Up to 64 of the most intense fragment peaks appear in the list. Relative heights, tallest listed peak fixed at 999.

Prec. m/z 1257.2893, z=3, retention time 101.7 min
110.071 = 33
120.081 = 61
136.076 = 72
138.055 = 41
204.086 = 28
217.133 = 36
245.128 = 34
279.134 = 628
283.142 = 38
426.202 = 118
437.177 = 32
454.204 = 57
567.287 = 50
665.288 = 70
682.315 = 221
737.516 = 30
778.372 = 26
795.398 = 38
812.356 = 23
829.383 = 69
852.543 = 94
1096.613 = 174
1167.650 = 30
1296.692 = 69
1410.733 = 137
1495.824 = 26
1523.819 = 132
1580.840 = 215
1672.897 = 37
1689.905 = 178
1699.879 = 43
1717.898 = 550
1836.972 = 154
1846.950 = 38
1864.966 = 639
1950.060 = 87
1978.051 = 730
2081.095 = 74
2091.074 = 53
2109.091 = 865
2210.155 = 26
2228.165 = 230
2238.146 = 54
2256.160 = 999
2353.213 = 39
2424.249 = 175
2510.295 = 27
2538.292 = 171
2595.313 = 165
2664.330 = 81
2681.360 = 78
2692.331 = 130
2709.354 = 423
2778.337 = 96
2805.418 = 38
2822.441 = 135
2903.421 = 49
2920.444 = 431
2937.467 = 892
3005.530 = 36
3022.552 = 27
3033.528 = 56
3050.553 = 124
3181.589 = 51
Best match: (tmtpro)-K(tmtpro)DEDAENLGHFIMFPANGNIDLMYFPY
Confidence: firm
Close rivals: -
Monoisotopic mass: 3768.8453 Da; Bonds covered: 24 of 26; Protein match: Sodium/potassium-transporting ATPase subunit beta-2 (Atp1b2, P13638); Protein positions: 204-230; Precursor neutral mass: 3768.846 Da; Peptide ends: one end was not made by the enzyme; Residues the ladder does not order: E3-D4, P26-Y27
Ion assignments: imm(H) = 110.071; imm(F) = 120.081; imm(Y) = 136.076; internal FP-CO = 217.133; internal FP = 245.128; y2 = 279.134; internal PAN = 283.142; y3 = 426.202; internal PANGN = 454.204; internal PANGNI = 567.287; b1 = 737.516; b2 = 852.543; b4 = 1096.613; b5 = 1167.650; b6 = 1296.692; b7 = 1410.733; a8 = 1495.824; b8 = 1523.819; b9 = 1580.840; a10 = 1689.905; b10-H2O = 1699.879; b10 = 1717.898; a11 = 1836.972; b11-H2O = 1846.950; b11 = 1864.966; a12 = 1950.060; b12 = 1978.051; a13 = 2081.095; b13-H2O = 2091.074; b13 = 2109.091; a14 = 2228.165; b14-H2O = 2238.146; b14 = 2256.160; b15 = 2353.213; b16 = 2424.249; a17 = 2510.295; b17 = 2538.292; b18 = 2595.313; a19 = 2681.360; b19-NH3 = 2692.331; b19 = 2709.354; b20-NH3 = 2805.418; b20 = 2822.441; b21-NH3 = 2920.444; b21 = 2937.467; a22 = 3022.552; b22-NH3 = 3033.528; b22 = 3050.553; b23 = 3181.589

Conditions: Species of origin: Rattus norvegicus. Experimental condition: material: hippocampus; time: aged (70 weeks old at start); tmt mix: ethanol gavage and water gavage rats; fraction: 17. Proteins were subjected to digestion with trypsin. What were the spectra measured on? Q Exactive HF.